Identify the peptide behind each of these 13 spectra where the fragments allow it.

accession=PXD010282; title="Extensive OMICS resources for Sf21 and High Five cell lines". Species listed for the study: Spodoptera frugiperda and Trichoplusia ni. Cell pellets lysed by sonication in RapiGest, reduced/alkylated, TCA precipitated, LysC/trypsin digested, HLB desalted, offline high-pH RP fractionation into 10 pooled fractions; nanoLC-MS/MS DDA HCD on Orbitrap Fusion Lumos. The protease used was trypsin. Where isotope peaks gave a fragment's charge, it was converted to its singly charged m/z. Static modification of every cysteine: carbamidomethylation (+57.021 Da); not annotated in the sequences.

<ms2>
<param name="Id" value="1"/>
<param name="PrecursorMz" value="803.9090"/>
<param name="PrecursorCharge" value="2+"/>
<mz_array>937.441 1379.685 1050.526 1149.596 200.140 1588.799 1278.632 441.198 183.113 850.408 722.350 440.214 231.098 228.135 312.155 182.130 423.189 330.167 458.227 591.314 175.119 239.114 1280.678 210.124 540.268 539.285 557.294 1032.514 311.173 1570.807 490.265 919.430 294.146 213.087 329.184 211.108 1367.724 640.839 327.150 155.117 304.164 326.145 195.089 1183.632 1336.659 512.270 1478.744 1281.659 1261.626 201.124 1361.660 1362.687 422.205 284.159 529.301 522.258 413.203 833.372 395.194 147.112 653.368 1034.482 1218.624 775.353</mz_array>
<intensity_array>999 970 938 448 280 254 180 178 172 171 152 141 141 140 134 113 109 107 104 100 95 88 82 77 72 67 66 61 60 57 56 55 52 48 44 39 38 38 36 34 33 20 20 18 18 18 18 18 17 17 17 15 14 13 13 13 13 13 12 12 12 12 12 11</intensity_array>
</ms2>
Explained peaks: 175.119 -> y1 +R, 304.164 -> y2 +E, 490.265 -> y4 +SV, 591.314 -> y5 +T, 722.350 -> y6 +M, 850.408 -> y7 +Q, 937.441 -> y8 +S, 1050.526 -> y9 +I, 1149.596 -> y10 +V, 1278.632 -> y11 +E, 1379.685 -> y12 +T, 1478.744 -> y13 +V, 228.135 -> b2 +QV, 329.184 -> b3 +T, 458.227 -> b4 +E, 557.294 -> b5 +V, 833.372 -> y7-NH3, 919.430 -> y8-H2O, 1032.514 -> y9-H2O, 1261.626 -> y11-NH3, 1361.660 -> y12-H2O, 210.124 -> b2-H2O, 211.108 -> b2-NH3, 311.173 -> b3-H2O, 312.155 -> b3-NH3, 440.214 -> b4-H2O, 441.198 -> b4-NH3, 539.285 -> b5-H2O, 540.268 -> b5-NH3, 200.140 -> a2, 529.301 -> a5, 183.113 -> VT-H2O internal, 201.124 -> VT internal, 213.087 -> TE-H2O internal, 231.098 -> TE internal, 330.167 -> VTE internal
Proposed sequence: QVTEVISQMTSVER (very high, 99%)

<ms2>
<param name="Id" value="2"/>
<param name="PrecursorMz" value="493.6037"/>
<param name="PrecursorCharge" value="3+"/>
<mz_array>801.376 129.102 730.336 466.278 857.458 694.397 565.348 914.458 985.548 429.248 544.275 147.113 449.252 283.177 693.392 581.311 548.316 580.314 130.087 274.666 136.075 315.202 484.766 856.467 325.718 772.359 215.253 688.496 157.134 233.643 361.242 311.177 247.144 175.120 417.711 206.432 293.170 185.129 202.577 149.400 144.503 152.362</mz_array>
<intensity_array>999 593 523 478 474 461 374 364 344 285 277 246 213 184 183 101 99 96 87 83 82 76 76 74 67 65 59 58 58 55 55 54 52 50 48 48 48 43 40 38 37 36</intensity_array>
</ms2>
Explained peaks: 147.113 -> y1 +K, 315.202 -> y3 +PA, 429.248 -> y5 +GG, 544.275 -> y6 +D, 730.336 -> y8 +GE, 801.376 -> y9 +A, 914.458 -> y10 +L, 466.278 -> b4, 233.643 -> b4²⁺, 565.348 -> b5 +V, 283.177 -> b5²⁺, 129.102 -> y1-H2O, 130.087 -> y1-NH3, 449.252 -> b4-NH3, 548.316 -> b5-NH3, 274.666 -> b5-NH3²⁺, 157.134 -> LA-CO internal, 185.129 -> LA internal
Proposed sequence: KVTHVLAGEDGGPAK (very high, 99%)

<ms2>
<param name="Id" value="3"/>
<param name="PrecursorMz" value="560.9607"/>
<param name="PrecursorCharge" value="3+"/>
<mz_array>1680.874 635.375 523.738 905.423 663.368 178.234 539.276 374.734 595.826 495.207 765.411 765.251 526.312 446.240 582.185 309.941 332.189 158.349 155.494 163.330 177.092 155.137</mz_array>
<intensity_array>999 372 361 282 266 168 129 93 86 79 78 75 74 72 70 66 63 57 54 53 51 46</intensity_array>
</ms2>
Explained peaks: 905.423 -> y8, 526.312 -> b4, 663.368 -> b5 +H, 332.189 -> b5²⁺, 446.240 -> b7²⁺ +LD, 539.276 -> b9²⁺ +GE, 595.826 -> b10²⁺ +L, 635.375 -> a5, 1680.874 -> p
Proposed sequence: LRQQHLDGELQSEK (high, 90%)

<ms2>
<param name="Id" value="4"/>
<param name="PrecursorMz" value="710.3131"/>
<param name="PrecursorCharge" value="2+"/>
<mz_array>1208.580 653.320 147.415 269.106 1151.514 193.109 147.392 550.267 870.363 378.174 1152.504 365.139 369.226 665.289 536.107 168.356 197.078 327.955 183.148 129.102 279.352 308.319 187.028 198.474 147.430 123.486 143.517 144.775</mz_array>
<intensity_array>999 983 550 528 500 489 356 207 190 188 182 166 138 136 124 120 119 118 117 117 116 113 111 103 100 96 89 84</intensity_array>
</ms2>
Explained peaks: 378.174 -> y3 +CAK, 550.267 -> y5 +TA, 665.289 -> y6 +D, 1151.514 -> y10, 269.106 -> b2 +HM, 870.363 -> b7, 129.102 -> y1-H2O, 365.139 -> b3-H2O
Proposed sequence: HMNQMIDTACAK (high, 90%)

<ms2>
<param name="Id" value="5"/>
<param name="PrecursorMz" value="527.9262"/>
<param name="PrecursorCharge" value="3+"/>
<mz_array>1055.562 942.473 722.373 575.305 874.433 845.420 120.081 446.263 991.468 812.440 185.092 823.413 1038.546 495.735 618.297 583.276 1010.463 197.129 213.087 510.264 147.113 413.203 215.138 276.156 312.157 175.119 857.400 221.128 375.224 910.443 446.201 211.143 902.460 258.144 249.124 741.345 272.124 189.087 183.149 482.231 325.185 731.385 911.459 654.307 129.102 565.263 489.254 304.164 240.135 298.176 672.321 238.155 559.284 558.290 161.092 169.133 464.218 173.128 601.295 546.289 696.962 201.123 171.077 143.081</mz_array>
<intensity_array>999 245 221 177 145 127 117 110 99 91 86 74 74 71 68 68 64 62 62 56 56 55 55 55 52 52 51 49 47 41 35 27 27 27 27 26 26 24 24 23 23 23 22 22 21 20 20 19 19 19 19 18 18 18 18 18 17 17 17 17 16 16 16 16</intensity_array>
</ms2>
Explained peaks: 147.113 -> y1 +K, 276.156 -> y2 +E, 375.224 -> y3 +V, 446.263 -> y4 +A, 575.305 -> y5 +E, 722.373 -> y6 +F, 823.413 -> y7 +T, 910.443 -> y8 +S, 213.087 -> b2 +DP, 312.157 -> b3 +V, 413.203 -> b4 +T, 672.321 -> b7 +STA, 129.102 -> y1-H2O, 258.144 -> y2-H2O, 482.231 -> b5-H2O, 583.276 -> b6-H2O, 654.307 -> b7-H2O, 741.345 -> b8-H2O, 185.092 -> a2, 298.176 -> PVT internal, 120.081 -> Imm-F
Proposed sequence: DPVTSTASTFEAVEK (very high, 99%)

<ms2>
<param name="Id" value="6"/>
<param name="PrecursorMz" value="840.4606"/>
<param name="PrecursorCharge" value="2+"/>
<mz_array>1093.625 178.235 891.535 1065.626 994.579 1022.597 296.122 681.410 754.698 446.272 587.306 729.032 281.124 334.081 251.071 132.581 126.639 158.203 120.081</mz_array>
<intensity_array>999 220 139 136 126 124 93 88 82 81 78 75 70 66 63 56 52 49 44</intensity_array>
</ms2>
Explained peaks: 587.306 -> y6, 681.410 -> b7, 891.535 -> b9 +PL, 446.272 -> b9²⁺, 1022.597 -> b10 +M, 1093.625 -> b11 +A, 1065.626 -> a11
Proposed sequence: RVAGPLSPLMAPESAAL (high, 90%)

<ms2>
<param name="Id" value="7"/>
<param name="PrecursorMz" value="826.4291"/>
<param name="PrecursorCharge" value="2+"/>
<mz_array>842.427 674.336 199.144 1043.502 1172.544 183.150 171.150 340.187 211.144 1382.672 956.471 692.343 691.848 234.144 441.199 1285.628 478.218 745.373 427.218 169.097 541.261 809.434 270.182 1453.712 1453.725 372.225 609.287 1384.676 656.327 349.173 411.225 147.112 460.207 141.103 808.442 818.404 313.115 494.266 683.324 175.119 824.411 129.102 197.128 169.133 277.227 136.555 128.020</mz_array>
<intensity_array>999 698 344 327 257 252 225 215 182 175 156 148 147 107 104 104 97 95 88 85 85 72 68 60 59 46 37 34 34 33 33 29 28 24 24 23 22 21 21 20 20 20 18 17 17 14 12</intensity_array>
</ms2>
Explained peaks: 147.112 -> y1 +K, 234.144 -> y2 +S, 349.173 -> y3 +D, 478.218 -> y4 +E, 674.336 -> y6 +PV, 745.373 -> y7 +A, 842.427 -> y8 +P, 956.471 -> y9 +N, 1043.502 -> y10 +S, 1172.544 -> y11 +E, 1285.628 -> y12 +I, 1382.672 -> y13 +P, 691.848 -> y13²⁺, 1453.712 -> y14 +A, 199.144 -> b2 +VV, 270.182 -> b3 +A, 129.102 -> y1-H2O, 460.207 -> y4-H2O, 656.327 -> y6-H2O, 824.411 -> y8-H2O, 171.150 -> a2, 141.103 -> AP-CO internal, 169.097 -> AP internal, 169.133 -> PV-CO internal, 183.150 -> PI-CO internal, 197.128 -> PV internal, 211.144 -> PI internal, 340.187 -> PIE internal, 411.225 -> APIE internal, 427.218 -> PIES internal, 441.199 -> PVED internal, 541.261 -> PIESN internal, 609.287 -> PAPVED internal
Proposed sequence: VVAPIESNPAPVEDSK (very high, 99%)

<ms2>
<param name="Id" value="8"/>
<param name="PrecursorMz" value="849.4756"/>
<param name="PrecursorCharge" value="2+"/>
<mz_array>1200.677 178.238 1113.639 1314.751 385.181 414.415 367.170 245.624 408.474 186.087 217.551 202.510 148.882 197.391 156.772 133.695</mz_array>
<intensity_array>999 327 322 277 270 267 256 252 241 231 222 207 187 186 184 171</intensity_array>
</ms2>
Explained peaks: 1113.639 -> y10, 1200.677 -> y11 +S, 385.181 -> b6, 367.170 -> b6-H2O, 186.087 -> AGG internal
Proposed sequence: GAAGGALSALQLAEDLLK (low, 60%)

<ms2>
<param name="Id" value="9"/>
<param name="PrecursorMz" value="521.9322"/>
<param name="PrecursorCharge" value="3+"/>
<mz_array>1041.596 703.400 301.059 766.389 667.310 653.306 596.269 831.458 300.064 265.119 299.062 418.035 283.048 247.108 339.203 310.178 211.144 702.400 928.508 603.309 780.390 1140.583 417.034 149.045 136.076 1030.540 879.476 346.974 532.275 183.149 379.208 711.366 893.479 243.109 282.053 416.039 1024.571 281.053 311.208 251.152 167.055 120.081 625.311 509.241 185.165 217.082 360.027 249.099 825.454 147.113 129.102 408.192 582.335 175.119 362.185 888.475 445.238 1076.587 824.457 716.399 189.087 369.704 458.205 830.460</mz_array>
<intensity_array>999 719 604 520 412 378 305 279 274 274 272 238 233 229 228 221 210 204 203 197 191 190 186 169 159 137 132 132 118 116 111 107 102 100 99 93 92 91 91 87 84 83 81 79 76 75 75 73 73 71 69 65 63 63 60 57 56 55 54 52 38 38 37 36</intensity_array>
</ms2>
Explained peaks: 147.113 -> y1 +K, 408.192 -> y3 +NM(ox), 509.241 -> y4 +T, 596.269 -> y5 +S, 667.310 -> y6 +A, 780.390 -> y7 +L, 893.479 -> y8 +L, 1030.540 -> y9 +H, 129.102 -> y1-H2O, 445.238 -> y4-CH4SO, 532.275 -> y5-CH4SO, 603.309 -> y6-CH4SO, 716.399 -> y7-CH4SO, 1140.583 -> y10-H2O, 653.306 -> b5-H2O, 766.389 -> b6-H2O, 879.476 -> b7-H2O, 265.119 -> a2, 379.208 -> LQH internal, 136.076 -> Imm-Y
Proposed sequence: EYLQHLLASTNM(ox)K (very high, 99%)

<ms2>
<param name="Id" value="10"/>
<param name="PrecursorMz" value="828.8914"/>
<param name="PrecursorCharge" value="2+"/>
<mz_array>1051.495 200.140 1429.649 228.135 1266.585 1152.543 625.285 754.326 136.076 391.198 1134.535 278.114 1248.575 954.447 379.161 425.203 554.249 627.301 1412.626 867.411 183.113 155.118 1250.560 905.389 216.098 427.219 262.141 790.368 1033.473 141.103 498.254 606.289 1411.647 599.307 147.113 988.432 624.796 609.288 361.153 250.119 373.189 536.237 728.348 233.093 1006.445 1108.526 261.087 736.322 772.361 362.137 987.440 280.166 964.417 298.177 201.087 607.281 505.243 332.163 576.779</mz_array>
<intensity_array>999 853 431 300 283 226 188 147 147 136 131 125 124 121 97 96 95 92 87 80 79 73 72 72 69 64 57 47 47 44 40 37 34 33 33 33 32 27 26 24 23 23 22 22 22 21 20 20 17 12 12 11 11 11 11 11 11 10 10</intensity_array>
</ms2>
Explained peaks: 147.113 -> y1 +K, 262.141 -> y2 +D, 425.203 -> y3 +Y, 554.249 -> y4 +E, 625.285 -> y5 +A, 754.326 -> y6 +E, 867.411 -> y7 +L, 954.447 -> y8 +S, 1051.495 -> y9 +P, 1152.543 -> y10 +T, 576.779 -> y10²⁺, 1266.585 -> y11 +N, 1429.649 -> y12 +Y, 228.135 -> b2 +NI, 391.198 -> b3 +Y, 505.243 -> b4 +N, 606.289 -> b5 +T, 790.368 -> b7 +PS, 536.237 -> y4-H2O, 736.322 -> y6-H2O, 1134.535 -> y10-H2O, 1248.575 -> y11-H2O, 624.796 -> y11-H2O²⁺, 1411.647 -> y12-H2O, 1412.626 -> y12-NH3, 373.189 -> b3-H2O, 772.361 -> b7-H2O, 200.140 -> a2, 201.087 -> EA internal, 216.098 -> NT internal, 250.119 -> YN-CO internal, 278.114 -> YN internal, 280.166 -> PSL-H2O internal, 298.177 -> PSL internal, 361.153 -> YNT-H2O internal, 379.161 -> YNT internal, 427.219 -> PSLE internal, 498.254 -> PSLEA internal, 627.301 -> PSLEAE internal, 136.076 -> Imm-Y
Proposed sequence: NIYNTPSLEAEYDK (very high, 99%)

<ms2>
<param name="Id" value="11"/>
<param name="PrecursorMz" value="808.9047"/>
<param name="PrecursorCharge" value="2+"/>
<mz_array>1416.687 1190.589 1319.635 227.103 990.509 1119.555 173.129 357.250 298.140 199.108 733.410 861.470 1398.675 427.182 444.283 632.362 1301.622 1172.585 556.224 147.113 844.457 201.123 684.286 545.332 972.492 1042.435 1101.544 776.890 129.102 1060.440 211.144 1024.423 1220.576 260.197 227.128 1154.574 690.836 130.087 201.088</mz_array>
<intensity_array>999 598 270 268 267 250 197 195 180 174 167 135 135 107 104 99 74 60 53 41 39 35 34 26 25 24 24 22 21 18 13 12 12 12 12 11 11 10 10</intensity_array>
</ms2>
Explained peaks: 147.113 -> y1 +K, 260.197 -> y2 +L, 357.250 -> y3 +P, 444.283 -> y4 +S, 545.332 -> y5 +T, 632.362 -> y6 +S, 733.410 -> y7 +T, 861.470 -> y8 +Q, 990.509 -> y9 +E, 1119.555 -> y10 +E, 1190.589 -> y11 +A, 1319.635 -> y12 +E, 1416.687 -> y13 +P, 201.123 -> b2 +SL, 129.102 -> y1-H2O, 130.087 -> y1-NH3, 972.492 -> y9-H2O, 1101.544 -> y10-H2O, 1172.585 -> y11-H2O, 1301.622 -> y12-H2O, 1398.675 -> y13-H2O, 173.129 -> a2, 199.108 -> PE-CO internal, 201.088 -> EA internal, 211.144 -> LP internal, 227.103 -> PE internal, 298.140 -> PEA internal, 427.182 -> PEAE internal, 556.224 -> PEAEE internal, 684.286 -> PEAEEQ internal
Proposed sequence: SLPEAEEQTSTSPLK (very high, 99%)

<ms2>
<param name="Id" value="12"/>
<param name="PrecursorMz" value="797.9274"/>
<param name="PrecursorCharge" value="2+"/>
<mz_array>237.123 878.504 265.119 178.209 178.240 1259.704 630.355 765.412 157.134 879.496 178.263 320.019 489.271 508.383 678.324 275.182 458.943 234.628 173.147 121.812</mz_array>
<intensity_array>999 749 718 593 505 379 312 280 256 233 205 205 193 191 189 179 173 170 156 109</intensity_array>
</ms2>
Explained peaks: 489.271 -> y5, 765.412 -> y7 +YL, 878.504 -> y8 +I, 1259.704 -> y12, 630.355 -> y12²⁺, 265.119 -> b2 +TY, 237.123 -> a2
Proposed sequence: TYAPNGLIYLVGEGK (high, 90%)

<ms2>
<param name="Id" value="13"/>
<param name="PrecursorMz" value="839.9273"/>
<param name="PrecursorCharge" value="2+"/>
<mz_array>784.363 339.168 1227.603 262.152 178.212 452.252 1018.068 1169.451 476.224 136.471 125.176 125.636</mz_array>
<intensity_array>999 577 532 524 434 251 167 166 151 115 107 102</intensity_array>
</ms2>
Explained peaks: 262.152 -> y2 +SR, 784.363 -> y6, 1227.603 -> y10, 339.168 -> b3 +(pyro)-QIN, 452.252 -> b4 +I
Proposed sequence: (pyro)-QINISDLKPFYDSR (high, 90%)